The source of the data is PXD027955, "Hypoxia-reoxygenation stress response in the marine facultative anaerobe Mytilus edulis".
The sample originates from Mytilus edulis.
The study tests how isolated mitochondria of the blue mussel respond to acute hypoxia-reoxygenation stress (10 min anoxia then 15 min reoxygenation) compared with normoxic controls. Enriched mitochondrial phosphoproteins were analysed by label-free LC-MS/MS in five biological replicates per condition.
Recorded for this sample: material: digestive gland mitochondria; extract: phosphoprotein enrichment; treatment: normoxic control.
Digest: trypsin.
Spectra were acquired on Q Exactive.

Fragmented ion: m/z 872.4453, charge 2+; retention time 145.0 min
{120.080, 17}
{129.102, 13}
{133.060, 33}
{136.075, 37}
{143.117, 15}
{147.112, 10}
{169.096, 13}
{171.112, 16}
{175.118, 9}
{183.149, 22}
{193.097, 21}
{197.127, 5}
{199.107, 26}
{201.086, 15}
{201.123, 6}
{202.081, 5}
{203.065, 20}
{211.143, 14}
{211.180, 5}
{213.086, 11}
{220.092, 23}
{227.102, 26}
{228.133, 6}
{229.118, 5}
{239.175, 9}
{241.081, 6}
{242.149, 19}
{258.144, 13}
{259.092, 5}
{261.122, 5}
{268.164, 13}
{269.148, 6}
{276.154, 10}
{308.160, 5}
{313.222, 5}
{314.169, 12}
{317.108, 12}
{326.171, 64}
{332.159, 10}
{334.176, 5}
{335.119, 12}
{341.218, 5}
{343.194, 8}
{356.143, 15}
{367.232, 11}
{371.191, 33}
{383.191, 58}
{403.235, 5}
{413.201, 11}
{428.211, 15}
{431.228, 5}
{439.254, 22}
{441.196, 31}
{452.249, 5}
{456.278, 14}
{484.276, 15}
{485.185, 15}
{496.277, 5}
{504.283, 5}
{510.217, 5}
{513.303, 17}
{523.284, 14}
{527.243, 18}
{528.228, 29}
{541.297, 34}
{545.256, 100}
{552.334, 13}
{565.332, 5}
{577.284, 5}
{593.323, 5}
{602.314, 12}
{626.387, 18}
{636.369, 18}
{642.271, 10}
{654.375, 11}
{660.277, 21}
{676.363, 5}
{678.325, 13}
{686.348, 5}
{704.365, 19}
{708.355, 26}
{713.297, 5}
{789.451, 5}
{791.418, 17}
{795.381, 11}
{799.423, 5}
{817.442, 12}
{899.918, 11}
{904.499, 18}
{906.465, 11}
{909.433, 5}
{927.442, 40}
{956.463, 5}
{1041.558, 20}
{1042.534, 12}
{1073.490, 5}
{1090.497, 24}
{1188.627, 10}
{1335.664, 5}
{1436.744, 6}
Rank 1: GIAELGIYPAVDPLDSN
Certainty: secure
Next best: n/a
PTMs: none | Intensity explained: 57% | Cleavages seen: 12 of 16 | Order not shown by the fragments: G1-I2, P9-V11, P13-L14
Marked peaks: 133.060: y1 | 136.075: imm(Y) | 143.117: a2 | 171.112: b2 | 202.081: y2-18 | 203.065: y2-17 | 220.092: y2 | 242.149: b3 | 268.164: int(PAV) | 314.169: int(IAE) | 317.108: y3-18 | 326.171: int(DPL) | 332.159: int(YPA) | 334.176: int(GIY) | 335.119: y3 | 343.194: a4 | 371.191: b4 | 383.191: int(PAVD) | 413.201: int(PLDS) | 431.228: int(GIYP) | 441.196: int(DPLD) | 456.278: a5 | 484.276: b5 | 513.303: a6 | 523.284: b6-18 | 527.243: y5-18 | 528.228: y5-17 | 541.297: b6 | 545.256: y5 | 593.323: int(PAVDPL) | 626.387: a7 | 636.369: b7-18 | 642.271: y6-18 | 654.375: b7 | 660.277: y6 | 789.451: a8 | 817.442: b8 | 909.433: y9-18 | 927.442: y9 | 1090.497: y10